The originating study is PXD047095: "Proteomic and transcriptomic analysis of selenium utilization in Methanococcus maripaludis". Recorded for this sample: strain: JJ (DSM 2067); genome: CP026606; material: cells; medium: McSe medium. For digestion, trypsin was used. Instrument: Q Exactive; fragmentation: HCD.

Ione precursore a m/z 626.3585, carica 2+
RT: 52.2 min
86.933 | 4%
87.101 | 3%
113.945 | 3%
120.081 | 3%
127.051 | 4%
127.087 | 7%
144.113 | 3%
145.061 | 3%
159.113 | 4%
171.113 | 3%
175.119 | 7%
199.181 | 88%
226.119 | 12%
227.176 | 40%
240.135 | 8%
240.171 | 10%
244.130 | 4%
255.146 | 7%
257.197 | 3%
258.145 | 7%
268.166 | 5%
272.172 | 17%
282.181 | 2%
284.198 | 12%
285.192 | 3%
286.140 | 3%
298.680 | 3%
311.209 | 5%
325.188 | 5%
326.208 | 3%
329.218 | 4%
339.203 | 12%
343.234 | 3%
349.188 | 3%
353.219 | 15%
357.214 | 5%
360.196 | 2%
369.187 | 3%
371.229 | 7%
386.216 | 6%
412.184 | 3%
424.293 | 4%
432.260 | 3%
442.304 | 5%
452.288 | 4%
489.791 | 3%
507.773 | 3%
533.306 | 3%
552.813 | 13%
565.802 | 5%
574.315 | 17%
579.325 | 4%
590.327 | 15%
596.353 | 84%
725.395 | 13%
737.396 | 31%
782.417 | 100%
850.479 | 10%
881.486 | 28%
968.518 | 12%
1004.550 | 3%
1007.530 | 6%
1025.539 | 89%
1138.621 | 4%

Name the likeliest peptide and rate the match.
LLGSVGEPINPR [99%]

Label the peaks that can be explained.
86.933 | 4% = none
87.101 | 3% = none
113.945 | 3% = none
120.081 | 3% = none
127.051 | 4% = internal-GS-18
127.087 | 7% = none
144.113 | 3% = none
145.061 | 3% = internal-GS
159.113 | 4% = none
171.113 | 3% = internal-LG
175.119 | 7% = y1
199.181 | 88% = a2
226.119 | 12% = internal-GSV-18
227.176 | 40% = b2
240.135 | 8% = internal-LGS-18
240.171 | 10% = none
244.130 | 4% = internal-GSV
255.146 | 7% = y2-17
257.197 | 3% = none
258.145 | 7% = internal-LGS
268.166 | 5% = none
272.172 | 17% = y2
282.181 | 2% = none
284.198 | 12% = b3
285.192 | 3% = none
286.140 | 3% = internal-VGE
298.680 | 3% = none
311.209 | 5% = none
325.188 | 5% = internal-PIN
326.208 | 3% = none
329.218 | 4% = none
339.203 | 12% = none
343.234 | 3% = a4
349.188 | 3% = none
353.219 | 15% = b4-18
357.214 | 5% = internal-LGSV
360.196 | 2% = none
369.187 | 3% = y3-17
371.229 | 7% = b4
386.216 | 6% = y3
412.184 | 3% = none
424.293 | 4% = none
432.260 | 3% = none
442.304 | 5% = none
452.288 | 4% = b5-18
489.791 | 3% = none
507.773 | 3% = none
533.306 | 3% = none
552.813 | 13% = none
565.802 | 5% = none
574.315 | 17% = none
579.325 | 4% = y5-17
590.327 | 15% = none
596.353 | 84% = y5
725.395 | 13% = y6
737.396 | 31% = none
782.417 | 100% = y7
850.479 | 10% = none
881.486 | 28% = y8
968.518 | 12% = y9
1004.550 | 3% = none
1007.530 | 6% = y10-18
1025.539 | 89% = y10
1138.621 | 4% = y11

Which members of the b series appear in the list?
b2, b3 and b4.

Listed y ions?
y1, y2, y3, y5, y6, y7, y8, y9, y10 and y11.

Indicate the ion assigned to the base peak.
The annotation at m/z 782.417 is y7, which stands for the last 7 residues (GEPINPR), charge 1+.